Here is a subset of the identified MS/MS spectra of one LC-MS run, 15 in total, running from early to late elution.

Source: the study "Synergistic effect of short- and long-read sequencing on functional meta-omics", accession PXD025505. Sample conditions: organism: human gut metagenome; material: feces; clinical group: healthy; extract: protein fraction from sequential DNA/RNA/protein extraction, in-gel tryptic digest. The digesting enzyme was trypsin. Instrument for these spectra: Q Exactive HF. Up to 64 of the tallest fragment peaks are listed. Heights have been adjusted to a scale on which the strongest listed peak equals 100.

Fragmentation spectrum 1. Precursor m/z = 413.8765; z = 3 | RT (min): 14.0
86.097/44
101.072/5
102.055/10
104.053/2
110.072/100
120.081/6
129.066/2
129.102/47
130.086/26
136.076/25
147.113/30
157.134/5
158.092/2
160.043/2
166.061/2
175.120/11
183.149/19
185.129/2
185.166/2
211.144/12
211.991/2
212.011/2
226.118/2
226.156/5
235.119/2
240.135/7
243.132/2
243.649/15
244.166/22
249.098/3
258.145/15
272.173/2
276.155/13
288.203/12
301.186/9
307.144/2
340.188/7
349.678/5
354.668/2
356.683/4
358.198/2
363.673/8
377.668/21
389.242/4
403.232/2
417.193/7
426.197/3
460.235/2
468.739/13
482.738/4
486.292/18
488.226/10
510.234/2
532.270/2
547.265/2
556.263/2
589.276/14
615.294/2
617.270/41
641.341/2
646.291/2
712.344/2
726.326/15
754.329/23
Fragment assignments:
| m/z | ion |
|---|---|
| 147.113 | y1 |
| 276.155 | y2 |
| 389.242 | y3 |
| 486.292 | y4 |
| 243.649 | y4++ |
| 417.193 | b3 |
| 488.226 | b4 |
| 617.270 | b5 |
| 754.329 | b6 |
| 377.668 | b6++ |
| 426.197 | b7++ |
| 482.738 | b8++ |
| 547.265 | b9++ |
| 129.102 | y1-H2O |
| 130.086 | y1-NH3 |
| 258.145 | y2-H2O |
| 460.235 | a4 |
| 589.276 | a5 |
| 183.149 | internal PI-CO |
| 211.144 | internal PI |
| 235.119 | internal HP |
| 243.132 | internal IE |
| 340.188 | internal PIE |
| 86.097 | immonium L/I |
| 102.055 | immonium E |
| 104.053 | immonium M |
| 110.072 | immonium H |
Sequence: RMEAEHPIEK
Conf.: 99%

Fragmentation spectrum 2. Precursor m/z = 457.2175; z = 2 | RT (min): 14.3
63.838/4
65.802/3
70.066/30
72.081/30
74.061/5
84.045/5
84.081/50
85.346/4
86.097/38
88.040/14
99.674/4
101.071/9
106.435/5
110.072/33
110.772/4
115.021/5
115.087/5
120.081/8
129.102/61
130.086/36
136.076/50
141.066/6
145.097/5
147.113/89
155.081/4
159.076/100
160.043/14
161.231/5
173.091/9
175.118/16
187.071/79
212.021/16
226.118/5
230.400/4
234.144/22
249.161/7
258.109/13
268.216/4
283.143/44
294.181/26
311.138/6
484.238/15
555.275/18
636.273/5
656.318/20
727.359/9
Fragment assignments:
| m/z | ion |
|---|---|
| 147.113 | y1 |
| 234.144 | y2 |
| 484.238 | y4 |
| 555.275 | y5 |
| 656.318 | y6 |
| 727.359 | y7 |
| 187.071 | b2 |
| 258.109 | b3 |
| 129.102 | y1-H2O |
| 130.086 | y1-NH3 |
| 88.040 | a1 |
| 159.076 | a2 |
| 145.097 | internal AT-CO |
| 155.081 | internal AT-H2O |
| 173.091 | internal AT |
| 74.061 | immonium T |
| 84.081 | immonium K-NH3 |
| 136.076 | immonium Y |
Sequence: DAATASYSK
Conf.: 99%

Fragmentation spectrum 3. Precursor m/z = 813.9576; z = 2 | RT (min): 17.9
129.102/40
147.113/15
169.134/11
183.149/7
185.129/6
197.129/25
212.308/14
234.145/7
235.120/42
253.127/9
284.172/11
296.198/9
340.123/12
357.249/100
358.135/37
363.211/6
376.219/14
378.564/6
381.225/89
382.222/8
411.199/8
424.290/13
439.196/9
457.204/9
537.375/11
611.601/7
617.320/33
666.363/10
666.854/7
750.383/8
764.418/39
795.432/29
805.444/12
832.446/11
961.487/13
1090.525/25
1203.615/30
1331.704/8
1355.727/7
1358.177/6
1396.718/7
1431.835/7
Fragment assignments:
| m/z | ion |
|---|---|
| 147.113 | y1 |
| 234.145 | y2 |
| 617.320 | y6 |
| 832.446 | y8 |
| 961.487 | y9 |
| 1090.525 | y10 |
| 1203.615 | y11 |
| 1331.704 | y12 |
| 666.363 | y12++ |
| 764.418 | y14++ |
| 197.129 | b2 |
| 296.198 | b3 |
| 424.290 | b4 |
| 537.375 | b5 |
| 129.102 | y1-H2O |
| 169.134 | a2 |
| 805.444 | precursor-NH3++ |
Sequence: VPVKLEESKPASQSK
Conf.: 99%

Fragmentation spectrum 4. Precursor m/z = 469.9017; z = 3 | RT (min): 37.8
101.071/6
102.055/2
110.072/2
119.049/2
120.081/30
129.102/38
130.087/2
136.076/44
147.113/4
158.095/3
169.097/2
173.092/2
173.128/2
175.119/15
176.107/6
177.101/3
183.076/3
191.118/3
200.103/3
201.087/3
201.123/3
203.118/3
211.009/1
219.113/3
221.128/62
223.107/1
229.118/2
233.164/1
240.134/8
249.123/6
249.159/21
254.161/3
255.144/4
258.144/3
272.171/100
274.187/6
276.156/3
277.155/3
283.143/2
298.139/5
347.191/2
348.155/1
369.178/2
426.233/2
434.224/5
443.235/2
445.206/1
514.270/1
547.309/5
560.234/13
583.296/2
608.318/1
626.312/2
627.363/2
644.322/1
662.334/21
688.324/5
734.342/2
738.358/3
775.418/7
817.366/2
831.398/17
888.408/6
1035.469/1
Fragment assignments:
| m/z | ion |
|---|---|
| 175.119 | y1 |
| 272.171 | y2 |
| 734.342 | y6 |
| 831.398 | y7 |
| 249.123 | b2 |
| 254.161 | y2-H2O |
| 255.144 | y2-NH3 |
| 221.128 | a2 |
| 169.097 | internal PA |
| 173.092 | internal AE-CO |
| 183.076 | internal AE-H2O |
| 191.118 | internal FA-CO |
| 201.087 | internal AE |
| 219.113 | internal FA |
| 240.134 | internal EK-H2O |
| 258.144 | internal EK |
| 298.139 | internal PAE |
| 348.155 | internal FAE |
| 426.233 | internal AEKP |
| 445.206 | internal PAEF |
| 560.234 | internal PAEFD |
| 102.055 | immonium E |
| 120.081 | immonium F |
Sequence: TFAEKPAEFDPR
Conf.: 90%

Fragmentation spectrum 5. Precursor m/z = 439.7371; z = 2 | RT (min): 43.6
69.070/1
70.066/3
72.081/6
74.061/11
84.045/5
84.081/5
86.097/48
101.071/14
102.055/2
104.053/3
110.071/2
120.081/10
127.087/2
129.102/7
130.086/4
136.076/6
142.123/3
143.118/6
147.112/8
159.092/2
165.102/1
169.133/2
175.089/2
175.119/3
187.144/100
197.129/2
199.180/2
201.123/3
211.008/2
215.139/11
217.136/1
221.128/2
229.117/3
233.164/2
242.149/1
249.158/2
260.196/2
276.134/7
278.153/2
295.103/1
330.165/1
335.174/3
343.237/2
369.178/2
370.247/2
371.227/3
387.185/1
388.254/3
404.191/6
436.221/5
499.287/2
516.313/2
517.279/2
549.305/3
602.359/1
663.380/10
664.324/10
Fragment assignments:
| m/z | ion |
|---|---|
| 147.112 | y1 |
| 278.153 | y2 |
| 335.174 | y3 |
| 436.221 | y4 |
| 549.305 | y5 |
| 215.139 | b2 |
| 330.165 | b3 |
| 129.102 | y1-H2O |
| 130.086 | y1-NH3 |
| 197.129 | b2-H2O |
| 74.061 | a1 |
| 187.144 | a2 |
| 201.123 | internal LD-CO |
| 229.117 | internal LD |
| 387.185 | internal DLTG |
| 84.081 | immonium K-NH3 |
| 86.097 | immonium L/I |
| 104.053 | immonium M |
Sequence: TLDLTGMK
Conf.: 99%

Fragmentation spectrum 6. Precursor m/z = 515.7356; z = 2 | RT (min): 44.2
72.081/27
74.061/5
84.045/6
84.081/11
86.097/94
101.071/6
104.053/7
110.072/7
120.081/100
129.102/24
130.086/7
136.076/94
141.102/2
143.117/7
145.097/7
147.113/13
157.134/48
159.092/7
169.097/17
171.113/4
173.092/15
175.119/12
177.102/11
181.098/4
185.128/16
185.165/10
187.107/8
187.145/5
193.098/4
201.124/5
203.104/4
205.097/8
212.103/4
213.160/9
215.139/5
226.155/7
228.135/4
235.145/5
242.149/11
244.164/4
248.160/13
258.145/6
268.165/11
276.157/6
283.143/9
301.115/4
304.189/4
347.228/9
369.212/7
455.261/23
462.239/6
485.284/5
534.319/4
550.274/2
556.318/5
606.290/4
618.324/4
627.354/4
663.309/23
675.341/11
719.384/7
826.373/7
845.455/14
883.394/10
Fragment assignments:
| m/z | ion |
|---|---|
| 147.113 | y1 |
| 276.157 | y2 |
| 462.239 | y3 |
| 606.290 | y5 |
| 663.309 | y6 |
| 826.373 | y7 |
| 883.394 | y8 |
| 205.097 | b2 |
| 129.102 | y1-H2O |
| 130.086 | y1-NH3 |
| 258.145 | y2-H2O |
| 177.102 | a2 |
| 84.045 | immonium E-H2O |
| 84.081 | immonium K-NH3 |
| 120.081 | immonium F |
| 136.076 | immonium Y |
| 159.092 | immonium W |
Sequence: FGYGGSWEK
Conf.: 99%

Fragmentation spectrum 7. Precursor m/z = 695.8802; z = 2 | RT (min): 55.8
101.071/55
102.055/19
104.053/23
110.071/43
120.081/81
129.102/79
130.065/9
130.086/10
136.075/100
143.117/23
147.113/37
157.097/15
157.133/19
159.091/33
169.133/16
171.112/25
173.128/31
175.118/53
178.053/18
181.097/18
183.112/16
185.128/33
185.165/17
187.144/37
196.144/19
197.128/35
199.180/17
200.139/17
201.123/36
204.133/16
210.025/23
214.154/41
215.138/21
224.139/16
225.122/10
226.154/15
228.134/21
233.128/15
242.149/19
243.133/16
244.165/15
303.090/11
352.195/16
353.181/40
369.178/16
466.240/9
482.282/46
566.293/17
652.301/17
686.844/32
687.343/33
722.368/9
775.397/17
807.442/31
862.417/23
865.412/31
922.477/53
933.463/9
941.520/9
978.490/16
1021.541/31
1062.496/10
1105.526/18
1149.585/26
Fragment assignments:
| m/z | ion |
|---|---|
| 175.118 | y1 |
| 482.282 | y4 |
| 807.442 | y7 |
| 922.477 | y8 |
| 1021.541 | y9 |
| 1149.585 | y10 |
| 242.149 | b2 |
| 224.139 | b2-H2O |
| 225.122 | b2-NH3 |
| 352.195 | b3-H2O |
| 353.181 | b3-NH3 |
| 566.293 | b5-H2O |
| 101.071 | a1 |
| 214.154 | a2 |
| 110.071 | immonium H |
Sequence: QIQVDLPDIGHR
Conf.: 90%

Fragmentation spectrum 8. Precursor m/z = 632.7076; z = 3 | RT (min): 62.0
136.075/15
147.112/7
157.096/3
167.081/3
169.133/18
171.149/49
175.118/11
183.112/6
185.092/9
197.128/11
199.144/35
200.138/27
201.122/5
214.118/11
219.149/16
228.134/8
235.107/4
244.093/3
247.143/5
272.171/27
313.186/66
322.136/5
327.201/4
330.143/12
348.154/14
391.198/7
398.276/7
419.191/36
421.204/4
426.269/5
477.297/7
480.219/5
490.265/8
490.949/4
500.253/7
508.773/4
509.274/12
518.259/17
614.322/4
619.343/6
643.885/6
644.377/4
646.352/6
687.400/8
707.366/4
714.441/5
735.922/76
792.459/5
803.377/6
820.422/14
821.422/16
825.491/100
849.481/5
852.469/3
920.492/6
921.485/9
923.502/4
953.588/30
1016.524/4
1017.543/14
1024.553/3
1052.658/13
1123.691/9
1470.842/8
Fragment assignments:
| m/z | ion |
|---|---|
| 175.118 | y1 |
| 825.491 | y8 |
| 953.588 | y9 |
| 477.297 | y9++ |
| 1052.658 | y10 |
| 643.885 | y12++ |
| 687.400 | y13++ |
| 1470.842 | y14 |
| 735.922 | y14++ |
| 792.459 | y15++ |
| 849.481 | y16++ |
| 199.144 | b2 |
| 313.186 | b3 |
| 426.269 | b4 |
| 171.149 | a2 |
| 398.276 | a4 |
| 157.096 | internal VG |
| 167.081 | internal PS-H2O |
| 185.092 | internal PS |
| 200.138 | internal NI-CO |
| 214.118 | internal VN |
| 228.134 | internal NI |
| 235.107 | internal SF |
| 322.136 | internal SFS |
| 327.201 | internal VNI |
| 419.191 | internal PSFS |
| 421.204 | internal SFSV |
| 518.259 | internal PSFSV |
| 646.352 | internal PSFSVK |
Sequence: VVNIPSFSVKPGQIVGVR
Conf.: 99%

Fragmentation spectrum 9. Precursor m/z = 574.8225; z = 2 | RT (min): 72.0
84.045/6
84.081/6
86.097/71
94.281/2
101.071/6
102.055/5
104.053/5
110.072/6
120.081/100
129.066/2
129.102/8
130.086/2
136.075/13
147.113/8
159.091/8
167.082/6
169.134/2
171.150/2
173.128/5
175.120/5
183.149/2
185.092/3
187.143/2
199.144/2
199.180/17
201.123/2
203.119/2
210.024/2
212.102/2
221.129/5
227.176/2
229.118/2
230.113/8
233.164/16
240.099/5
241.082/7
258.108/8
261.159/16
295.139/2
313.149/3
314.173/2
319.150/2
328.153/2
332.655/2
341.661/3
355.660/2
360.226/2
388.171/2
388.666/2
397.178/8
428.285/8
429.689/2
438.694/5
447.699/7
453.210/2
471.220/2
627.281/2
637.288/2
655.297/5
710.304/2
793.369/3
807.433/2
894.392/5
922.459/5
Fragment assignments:
| m/z | ion |
|---|---|
| 147.113 | y1 |
| 428.285 | y4 |
| 807.433 | y7 |
| 922.459 | y8 |
| 227.176 | b2 |
| 129.102 | y1-H2O |
| 130.086 | y1-NH3 |
| 201.123 | y2-NH3 |
| 199.180 | a2 |
| 229.118 | internal LD |
| 84.081 | immonium K-NH3 |
| 86.097 | immonium L/I |
| 104.053 | immonium M |
| 120.081 | immonium F |
Sequence: ILDTMFPIAK
Conf.: 90%

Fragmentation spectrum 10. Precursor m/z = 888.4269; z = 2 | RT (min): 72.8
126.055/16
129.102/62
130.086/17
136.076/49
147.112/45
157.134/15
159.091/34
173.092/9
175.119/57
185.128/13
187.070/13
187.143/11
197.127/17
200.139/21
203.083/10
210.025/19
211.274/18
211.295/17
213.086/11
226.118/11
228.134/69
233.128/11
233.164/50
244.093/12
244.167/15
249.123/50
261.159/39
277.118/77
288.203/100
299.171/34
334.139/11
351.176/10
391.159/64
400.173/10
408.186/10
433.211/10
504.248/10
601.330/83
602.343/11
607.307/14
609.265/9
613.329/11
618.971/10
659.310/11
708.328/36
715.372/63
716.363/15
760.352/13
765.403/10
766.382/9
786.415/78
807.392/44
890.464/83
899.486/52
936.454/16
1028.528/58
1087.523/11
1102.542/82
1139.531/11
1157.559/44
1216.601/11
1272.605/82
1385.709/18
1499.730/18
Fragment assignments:
| m/z | ion |
|---|---|
| 175.119 | y1 |
| 288.203 | y2 |
| 601.330 | y5 |
| 715.372 | y6 |
| 786.415 | y7 |
| 899.486 | y8 |
| 1028.528 | y9 |
| 1272.605 | y11 |
| 1499.730 | y13 |
| 277.118 | b2 |
| 391.159 | b3 |
| 504.248 | b4 |
| 249.123 | a2 |
| 157.134 | internal LA-CO |
| 185.128 | internal LA |
| 200.139 | internal NL-CO |
| 228.134 | internal NL |
| 244.093 | internal EN |
| 299.171 | internal LAN |
Sequence: FENLDEELANPTDLR
Conf.: 99%

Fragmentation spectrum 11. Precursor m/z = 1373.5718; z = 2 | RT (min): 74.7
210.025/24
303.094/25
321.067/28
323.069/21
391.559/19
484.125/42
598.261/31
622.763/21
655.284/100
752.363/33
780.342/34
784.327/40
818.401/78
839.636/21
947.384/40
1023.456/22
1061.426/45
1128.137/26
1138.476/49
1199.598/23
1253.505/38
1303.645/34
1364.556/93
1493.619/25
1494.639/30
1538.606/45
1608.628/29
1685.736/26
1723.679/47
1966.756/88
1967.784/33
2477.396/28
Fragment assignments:
| m/z | ion |
|---|---|
| 598.261 | y5 |
| 655.284 | y6 |
| 784.327 | y7 |
| 947.384 | y8 |
| 1061.426 | y9 |
| 1493.619 | y13 |
| 1608.628 | y14 |
| 1723.679 | y15 |
| 1966.756 | y17 |
| 780.342 | b7 |
| 1023.456 | b9 |
| 1138.476 | b10 |
| 1253.505 | b11 |
| 1538.606 | b14 |
| 1364.556 | precursor-H2O++ |
Sequence: LIGDDEHGWDDEGVFNYEGGC[+57.0215]YAK
Conf.: 90%

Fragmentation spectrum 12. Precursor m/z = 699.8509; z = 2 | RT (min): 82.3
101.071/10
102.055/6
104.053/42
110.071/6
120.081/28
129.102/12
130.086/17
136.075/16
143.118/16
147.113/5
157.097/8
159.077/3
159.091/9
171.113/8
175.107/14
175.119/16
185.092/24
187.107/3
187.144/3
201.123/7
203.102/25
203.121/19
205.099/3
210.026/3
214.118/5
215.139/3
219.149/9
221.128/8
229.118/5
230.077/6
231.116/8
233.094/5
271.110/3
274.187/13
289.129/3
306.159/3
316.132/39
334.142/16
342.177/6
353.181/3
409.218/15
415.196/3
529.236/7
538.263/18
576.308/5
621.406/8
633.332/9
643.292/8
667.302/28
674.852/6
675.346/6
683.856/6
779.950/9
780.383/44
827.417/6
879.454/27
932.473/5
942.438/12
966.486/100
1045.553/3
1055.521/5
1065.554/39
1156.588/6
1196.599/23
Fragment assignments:
| m/z | ion |
|---|---|
| 175.119 | y1 |
| 409.218 | y3 |
| 538.263 | y4 |
| 667.302 | y5 |
| 780.383 | y6 |
| 879.454 | y7 |
| 966.486 | y8 |
| 1065.554 | y9 |
| 1196.599 | y10 |
| 203.102 | b2 |
| 334.142 | b3 |
| 185.092 | b2-H2O |
| 316.132 | b3-H2O |
| 415.196 | b4-H2O |
| 175.107 | a2 |
| 187.107 | internal VS |
| 203.121 | internal MV-CO |
| 205.099 | internal TM-CO |
| 231.116 | internal MV |
| 233.094 | internal TM |
| 102.055 | immonium E |
| 104.053 | immonium M |
| 120.081 | immonium F |
Sequence: TTMVSVLEESFR
Conf.: 99%

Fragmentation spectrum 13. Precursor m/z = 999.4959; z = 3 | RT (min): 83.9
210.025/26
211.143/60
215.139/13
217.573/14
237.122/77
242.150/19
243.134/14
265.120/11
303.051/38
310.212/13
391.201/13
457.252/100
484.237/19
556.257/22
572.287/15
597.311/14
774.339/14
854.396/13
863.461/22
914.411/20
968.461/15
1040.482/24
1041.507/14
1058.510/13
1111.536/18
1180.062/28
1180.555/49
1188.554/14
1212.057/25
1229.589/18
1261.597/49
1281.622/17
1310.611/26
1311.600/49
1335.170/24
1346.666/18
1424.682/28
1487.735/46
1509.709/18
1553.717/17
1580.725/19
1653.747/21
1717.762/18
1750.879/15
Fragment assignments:
| m/z | ion |
|---|---|
| 457.252 | y4 |
| 572.287 | y5 |
| 1188.554 | y10 |
| 1509.709 | y13 |
| 1580.725 | y14 |
| 1717.762 | y15 |
| 1212.057 | y22++ |
| 1261.597 | y23++ |
| 265.120 | b2 |
| 1487.735 | b14 |
| 1180.062 | y22-CH4SO++ |
| 1229.589 | y23-CH4SO++ |
| 237.122 | a2 |
| 310.212 | internal PIV |
| 1180.555 | y22-CH4SO++ 13C |
Sequence: TYPIVSGIM[+15.9949]TTVHAYTGDQM[+15.9949]ILDGPQR
Conf.: 90%

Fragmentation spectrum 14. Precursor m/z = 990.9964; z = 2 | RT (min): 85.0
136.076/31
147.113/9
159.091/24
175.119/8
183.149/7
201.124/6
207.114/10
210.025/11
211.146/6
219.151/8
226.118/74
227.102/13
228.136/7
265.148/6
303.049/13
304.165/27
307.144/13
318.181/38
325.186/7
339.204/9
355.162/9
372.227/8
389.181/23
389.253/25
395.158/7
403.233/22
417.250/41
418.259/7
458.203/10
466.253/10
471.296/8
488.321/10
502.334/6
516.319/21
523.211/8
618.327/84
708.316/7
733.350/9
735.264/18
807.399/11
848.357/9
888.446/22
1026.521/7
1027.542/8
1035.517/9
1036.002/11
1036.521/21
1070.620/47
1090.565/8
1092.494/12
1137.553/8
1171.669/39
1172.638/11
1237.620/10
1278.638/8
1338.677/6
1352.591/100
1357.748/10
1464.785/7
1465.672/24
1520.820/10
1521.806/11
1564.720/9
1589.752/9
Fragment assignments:
| m/z | ion |
|---|---|
| 147.113 | y1 |
| 307.144 | y2 |
| 618.327 | y5 |
| 733.350 | y6 |
| 1092.494 | y9 |
| 1352.591 | y11 |
| 1465.672 | y12 |
| 1564.720 | y13 |
| 318.181 | b3 |
| 417.250 | b4 |
| 516.319 | b5 |
| 389.253 | a4 |
| 488.321 | a5 |
| 304.165 | internal GFV |
| 403.233 | internal GFVV |
| 136.076 | immonium Y |
Sequence: LGFVVLPYC[+57.0215]QADPTLC[+57.0215]K
Conf.: 99%

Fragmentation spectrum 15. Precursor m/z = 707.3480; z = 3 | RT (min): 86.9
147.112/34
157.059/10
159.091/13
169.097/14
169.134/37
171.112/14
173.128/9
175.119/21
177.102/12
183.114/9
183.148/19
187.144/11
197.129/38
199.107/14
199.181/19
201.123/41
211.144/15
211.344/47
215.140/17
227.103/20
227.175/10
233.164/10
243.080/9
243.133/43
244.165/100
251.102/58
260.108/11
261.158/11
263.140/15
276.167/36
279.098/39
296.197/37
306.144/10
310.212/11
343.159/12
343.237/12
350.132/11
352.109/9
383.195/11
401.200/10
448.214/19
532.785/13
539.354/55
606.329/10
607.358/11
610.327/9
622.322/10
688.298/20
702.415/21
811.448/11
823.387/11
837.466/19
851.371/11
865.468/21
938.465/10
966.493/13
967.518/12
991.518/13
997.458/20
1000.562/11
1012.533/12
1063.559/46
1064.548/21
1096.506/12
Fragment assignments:
| m/z | ion |
|---|---|
| 147.112 | y1 |
| 244.165 | y2 |
| 343.237 | y3 |
| 539.354 | y5 |
| 702.415 | y6 |
| 865.468 | y7 |
| 1012.533 | y8 |
| 260.108 | b2 |
| 688.298 | b6 |
| 851.371 | b7 |
| 243.080 | b2-NH3 |
| 296.197 | internal PVV |
| 306.144 | internal TGF |
Sequence: MQEEGIYVTGFYYPVVPK
Conf.: 90%